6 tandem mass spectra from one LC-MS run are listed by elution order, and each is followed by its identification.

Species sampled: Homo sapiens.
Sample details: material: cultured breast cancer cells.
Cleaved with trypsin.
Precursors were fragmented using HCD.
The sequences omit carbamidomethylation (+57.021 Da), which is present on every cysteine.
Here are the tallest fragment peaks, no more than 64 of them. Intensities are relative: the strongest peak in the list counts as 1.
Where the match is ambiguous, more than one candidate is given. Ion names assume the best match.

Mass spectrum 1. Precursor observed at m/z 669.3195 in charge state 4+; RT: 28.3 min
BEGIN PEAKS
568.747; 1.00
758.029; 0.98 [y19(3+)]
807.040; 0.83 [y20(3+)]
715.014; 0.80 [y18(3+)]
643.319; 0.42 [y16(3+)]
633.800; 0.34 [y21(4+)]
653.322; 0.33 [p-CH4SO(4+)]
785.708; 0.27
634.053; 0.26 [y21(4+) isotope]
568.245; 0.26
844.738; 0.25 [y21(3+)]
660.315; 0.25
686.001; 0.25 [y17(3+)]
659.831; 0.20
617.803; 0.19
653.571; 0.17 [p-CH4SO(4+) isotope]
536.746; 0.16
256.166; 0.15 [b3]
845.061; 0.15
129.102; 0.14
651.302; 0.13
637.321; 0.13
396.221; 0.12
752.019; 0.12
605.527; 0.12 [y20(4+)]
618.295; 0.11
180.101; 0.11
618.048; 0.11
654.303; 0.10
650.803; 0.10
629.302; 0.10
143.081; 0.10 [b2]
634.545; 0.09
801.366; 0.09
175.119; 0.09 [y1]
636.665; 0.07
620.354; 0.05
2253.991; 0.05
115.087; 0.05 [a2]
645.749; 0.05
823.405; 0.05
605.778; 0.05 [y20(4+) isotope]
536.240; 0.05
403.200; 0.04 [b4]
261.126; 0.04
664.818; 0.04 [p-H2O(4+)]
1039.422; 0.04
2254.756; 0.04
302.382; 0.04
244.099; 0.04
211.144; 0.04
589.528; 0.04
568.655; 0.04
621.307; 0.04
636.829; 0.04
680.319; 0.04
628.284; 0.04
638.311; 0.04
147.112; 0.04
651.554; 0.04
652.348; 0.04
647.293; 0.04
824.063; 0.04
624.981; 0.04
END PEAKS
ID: AALM(ox)ESQGQQQEERGQQEREVAR
Confidence: 0.90

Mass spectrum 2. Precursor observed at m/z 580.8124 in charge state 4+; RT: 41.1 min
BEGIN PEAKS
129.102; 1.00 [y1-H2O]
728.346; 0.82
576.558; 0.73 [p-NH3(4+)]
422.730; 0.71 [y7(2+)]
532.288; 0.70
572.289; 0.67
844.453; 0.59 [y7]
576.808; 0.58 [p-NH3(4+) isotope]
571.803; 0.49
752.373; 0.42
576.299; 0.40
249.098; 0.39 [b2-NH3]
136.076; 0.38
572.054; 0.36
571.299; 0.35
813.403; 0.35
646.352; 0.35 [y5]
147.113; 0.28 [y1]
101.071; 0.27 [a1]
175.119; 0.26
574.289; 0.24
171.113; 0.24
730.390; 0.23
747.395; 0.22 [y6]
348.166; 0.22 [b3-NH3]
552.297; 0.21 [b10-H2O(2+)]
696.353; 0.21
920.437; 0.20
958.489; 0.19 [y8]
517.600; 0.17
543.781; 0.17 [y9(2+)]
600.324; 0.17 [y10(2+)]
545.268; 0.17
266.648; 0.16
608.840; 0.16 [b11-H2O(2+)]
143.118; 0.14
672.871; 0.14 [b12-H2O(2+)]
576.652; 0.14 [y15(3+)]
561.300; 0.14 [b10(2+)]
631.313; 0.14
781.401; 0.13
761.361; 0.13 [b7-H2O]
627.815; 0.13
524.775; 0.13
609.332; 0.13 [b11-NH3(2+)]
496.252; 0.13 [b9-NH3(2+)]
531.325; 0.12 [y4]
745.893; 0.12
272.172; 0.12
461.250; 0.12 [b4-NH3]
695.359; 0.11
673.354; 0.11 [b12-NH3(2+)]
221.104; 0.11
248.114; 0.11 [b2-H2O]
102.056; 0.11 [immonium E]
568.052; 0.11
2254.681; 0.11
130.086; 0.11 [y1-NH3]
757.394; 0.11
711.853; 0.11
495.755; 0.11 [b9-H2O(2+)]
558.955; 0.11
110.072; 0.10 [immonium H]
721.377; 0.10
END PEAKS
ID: QHVIDGEKTIIQNPTDQQKK
Confidence: 0.90

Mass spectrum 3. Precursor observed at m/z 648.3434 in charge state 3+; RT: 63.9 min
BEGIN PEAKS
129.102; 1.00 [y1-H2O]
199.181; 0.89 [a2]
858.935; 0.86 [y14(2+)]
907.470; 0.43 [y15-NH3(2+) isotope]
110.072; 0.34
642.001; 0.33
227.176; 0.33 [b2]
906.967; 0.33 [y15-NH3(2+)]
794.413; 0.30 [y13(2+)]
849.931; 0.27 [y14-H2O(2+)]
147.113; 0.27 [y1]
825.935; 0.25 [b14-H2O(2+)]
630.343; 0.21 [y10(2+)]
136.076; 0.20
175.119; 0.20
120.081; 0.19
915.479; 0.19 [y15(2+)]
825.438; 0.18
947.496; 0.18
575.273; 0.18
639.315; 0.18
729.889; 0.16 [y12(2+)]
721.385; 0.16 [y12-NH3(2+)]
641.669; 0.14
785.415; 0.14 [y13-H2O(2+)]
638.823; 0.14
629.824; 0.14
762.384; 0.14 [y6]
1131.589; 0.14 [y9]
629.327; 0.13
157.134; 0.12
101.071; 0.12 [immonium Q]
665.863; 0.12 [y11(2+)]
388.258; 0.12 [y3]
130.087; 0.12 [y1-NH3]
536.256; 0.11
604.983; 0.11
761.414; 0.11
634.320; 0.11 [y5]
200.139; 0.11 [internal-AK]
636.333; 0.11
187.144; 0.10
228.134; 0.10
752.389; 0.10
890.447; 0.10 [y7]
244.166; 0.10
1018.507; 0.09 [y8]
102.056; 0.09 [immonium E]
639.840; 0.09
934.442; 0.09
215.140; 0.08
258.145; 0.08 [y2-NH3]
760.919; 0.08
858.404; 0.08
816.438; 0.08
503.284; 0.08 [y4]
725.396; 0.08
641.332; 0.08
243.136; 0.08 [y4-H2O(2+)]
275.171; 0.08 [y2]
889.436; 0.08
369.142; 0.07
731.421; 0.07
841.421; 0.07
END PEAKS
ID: LLEEQAKLQQQMDLQK
Confidence: 0.90

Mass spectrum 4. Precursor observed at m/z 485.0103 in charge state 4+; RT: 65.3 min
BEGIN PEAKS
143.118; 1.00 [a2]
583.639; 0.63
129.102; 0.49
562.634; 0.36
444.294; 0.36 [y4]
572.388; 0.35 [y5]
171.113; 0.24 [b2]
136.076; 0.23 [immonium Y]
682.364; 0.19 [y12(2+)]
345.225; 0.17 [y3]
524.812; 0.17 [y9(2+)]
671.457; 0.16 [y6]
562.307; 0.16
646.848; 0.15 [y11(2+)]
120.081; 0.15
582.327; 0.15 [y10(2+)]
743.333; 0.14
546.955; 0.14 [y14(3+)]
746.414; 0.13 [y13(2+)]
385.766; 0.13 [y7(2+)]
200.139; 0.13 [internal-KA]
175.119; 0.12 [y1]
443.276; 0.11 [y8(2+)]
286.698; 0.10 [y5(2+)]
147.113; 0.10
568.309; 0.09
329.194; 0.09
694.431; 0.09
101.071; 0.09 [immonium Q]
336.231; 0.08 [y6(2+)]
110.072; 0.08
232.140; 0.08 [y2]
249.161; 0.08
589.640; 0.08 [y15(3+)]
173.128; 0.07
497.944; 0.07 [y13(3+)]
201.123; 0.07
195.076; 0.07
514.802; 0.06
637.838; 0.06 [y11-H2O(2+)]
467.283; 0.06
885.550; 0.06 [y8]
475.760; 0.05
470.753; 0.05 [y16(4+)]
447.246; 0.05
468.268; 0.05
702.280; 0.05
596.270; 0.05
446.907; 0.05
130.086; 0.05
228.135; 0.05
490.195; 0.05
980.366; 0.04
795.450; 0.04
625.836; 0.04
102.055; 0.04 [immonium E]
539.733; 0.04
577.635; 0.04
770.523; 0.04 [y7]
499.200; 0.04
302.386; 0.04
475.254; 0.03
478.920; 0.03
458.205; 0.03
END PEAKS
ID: GLQM(ox)KAEDYDVVKVIGR
Confidence: 0.99

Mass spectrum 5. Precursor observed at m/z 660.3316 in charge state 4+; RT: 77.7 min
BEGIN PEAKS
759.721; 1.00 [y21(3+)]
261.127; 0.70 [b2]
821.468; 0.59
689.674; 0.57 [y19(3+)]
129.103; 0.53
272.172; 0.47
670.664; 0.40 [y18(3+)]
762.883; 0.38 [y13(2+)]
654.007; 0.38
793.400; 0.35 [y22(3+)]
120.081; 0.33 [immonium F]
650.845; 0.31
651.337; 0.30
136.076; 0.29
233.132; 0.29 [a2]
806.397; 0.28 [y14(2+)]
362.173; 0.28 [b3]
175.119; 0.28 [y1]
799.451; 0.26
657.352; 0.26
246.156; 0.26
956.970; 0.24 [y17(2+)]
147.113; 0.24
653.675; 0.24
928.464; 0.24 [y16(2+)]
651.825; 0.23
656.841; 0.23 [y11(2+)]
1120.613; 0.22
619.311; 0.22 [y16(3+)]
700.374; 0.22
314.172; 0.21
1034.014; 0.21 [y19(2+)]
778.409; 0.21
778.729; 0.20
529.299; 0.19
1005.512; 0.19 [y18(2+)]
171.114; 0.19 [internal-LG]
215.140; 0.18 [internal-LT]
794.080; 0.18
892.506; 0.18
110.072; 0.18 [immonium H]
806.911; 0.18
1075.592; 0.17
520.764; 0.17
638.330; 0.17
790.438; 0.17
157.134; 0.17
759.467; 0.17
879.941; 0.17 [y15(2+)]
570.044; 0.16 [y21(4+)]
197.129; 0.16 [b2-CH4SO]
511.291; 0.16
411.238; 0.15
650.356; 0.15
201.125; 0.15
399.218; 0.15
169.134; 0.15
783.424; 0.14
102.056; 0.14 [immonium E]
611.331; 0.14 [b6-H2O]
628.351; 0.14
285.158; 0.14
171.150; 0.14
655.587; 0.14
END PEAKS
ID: M(ox)LTPLGPGPFSPDHEFRTSPPVSR
Confidence: 0.90

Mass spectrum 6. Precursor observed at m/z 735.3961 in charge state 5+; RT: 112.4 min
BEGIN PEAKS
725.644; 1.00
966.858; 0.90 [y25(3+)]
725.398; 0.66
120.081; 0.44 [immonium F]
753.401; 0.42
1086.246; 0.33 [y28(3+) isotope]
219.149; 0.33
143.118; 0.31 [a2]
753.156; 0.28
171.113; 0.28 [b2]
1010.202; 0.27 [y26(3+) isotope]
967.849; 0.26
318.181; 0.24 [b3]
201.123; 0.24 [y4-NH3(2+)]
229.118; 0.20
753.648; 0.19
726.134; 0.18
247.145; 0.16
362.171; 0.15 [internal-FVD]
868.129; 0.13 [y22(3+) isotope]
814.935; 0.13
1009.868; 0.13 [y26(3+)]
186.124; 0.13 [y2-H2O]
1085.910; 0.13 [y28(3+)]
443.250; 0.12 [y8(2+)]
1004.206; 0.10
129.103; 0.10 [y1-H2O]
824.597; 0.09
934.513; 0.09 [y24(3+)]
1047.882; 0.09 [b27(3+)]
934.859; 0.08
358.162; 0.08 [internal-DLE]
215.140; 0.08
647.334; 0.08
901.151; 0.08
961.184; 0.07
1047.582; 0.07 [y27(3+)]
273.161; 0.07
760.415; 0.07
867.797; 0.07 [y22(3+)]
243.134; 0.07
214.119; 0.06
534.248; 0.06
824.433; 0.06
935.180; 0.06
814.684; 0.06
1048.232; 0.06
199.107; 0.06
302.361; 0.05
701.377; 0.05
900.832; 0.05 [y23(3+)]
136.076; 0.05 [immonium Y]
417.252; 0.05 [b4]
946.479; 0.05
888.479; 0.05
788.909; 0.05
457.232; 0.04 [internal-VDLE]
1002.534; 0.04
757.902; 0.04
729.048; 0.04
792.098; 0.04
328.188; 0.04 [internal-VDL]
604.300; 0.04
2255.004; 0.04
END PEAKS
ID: AVFVDLEPTVIDEVRTGTYRQLFHPEQLITGK via the M+1 peak
Confidence: 0.90